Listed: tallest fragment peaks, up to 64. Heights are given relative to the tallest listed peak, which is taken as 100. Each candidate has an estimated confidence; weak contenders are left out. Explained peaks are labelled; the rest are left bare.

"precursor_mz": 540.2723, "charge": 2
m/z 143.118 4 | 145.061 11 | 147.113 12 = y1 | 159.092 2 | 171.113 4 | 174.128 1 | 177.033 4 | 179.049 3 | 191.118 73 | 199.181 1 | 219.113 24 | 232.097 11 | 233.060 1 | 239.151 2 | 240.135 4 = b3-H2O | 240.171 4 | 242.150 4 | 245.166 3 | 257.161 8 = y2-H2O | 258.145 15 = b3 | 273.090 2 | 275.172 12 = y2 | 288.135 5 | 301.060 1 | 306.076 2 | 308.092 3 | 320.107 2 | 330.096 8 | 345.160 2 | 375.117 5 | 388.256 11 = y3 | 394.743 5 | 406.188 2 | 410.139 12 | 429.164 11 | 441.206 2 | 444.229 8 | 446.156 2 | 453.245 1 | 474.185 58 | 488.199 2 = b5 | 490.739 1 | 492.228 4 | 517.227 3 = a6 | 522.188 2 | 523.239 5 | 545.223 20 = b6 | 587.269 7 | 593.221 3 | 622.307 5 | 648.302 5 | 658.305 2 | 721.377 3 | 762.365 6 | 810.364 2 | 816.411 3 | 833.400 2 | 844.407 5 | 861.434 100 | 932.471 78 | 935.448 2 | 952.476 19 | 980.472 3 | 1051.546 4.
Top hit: SAVDDGFLQK
Confidence: highly likely, 90%
Modifications: none
Mass error: +0.5 ppm
Bond coverage: 6 of 9
Protein: Dopamine beta-hydroxylase (Dbh, Q64237)
Protein positions: 509-518
Observed mass: 1078.530 Da

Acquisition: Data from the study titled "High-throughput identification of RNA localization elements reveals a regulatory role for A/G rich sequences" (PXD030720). This sample is of Mus musculus origin. Experimental condition: material: RNA pull-down eluate from differentiated neuronal cell lysate; extract: desthiobiotinylated RNA affinity purification. Digestion of the proteins employed trypsin. The experiment used Q Exactive HF as its mass spectrometer. Multiply charged fragments may be listed at their singly charged m/z, since the data were charge-deconvoluted.